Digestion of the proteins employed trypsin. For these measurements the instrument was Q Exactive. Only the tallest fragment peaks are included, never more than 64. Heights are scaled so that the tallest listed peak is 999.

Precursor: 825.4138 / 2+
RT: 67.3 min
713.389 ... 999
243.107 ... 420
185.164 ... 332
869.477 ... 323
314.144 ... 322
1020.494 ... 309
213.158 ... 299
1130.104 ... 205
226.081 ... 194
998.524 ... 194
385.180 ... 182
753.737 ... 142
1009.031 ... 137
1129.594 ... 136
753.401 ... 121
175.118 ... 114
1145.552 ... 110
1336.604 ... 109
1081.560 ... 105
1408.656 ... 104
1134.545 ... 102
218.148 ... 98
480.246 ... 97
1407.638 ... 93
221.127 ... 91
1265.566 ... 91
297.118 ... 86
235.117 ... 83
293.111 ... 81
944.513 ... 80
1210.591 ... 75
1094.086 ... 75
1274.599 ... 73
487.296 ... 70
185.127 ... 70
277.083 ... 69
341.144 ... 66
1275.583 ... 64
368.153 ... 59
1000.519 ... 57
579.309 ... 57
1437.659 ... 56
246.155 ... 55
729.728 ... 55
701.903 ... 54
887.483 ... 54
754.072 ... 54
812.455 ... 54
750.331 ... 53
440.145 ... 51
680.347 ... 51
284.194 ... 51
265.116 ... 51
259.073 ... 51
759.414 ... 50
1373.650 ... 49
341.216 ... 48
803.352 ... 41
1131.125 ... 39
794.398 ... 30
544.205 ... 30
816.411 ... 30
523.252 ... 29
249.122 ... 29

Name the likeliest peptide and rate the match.
* VLYEM[Oxidation]EGVPEQIAR, probability 0.99

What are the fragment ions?
y1 = 175.118 | y2 = 246.155 | y4 = 487.296 | y6 = 713.389 | y7 = 812.455 | y8 = 869.477 | y9 = 998.524 | y10 = 1145.552 | y11 = 1274.599 | y12 = 1437.659 | b2 = 213.158 | y10-64 = 1081.560 | y11-64 = 1210.591 | a2 = 185.164 | precursor-18(2+) = 816.411 | internal-YEM[Oxidation] = 440.145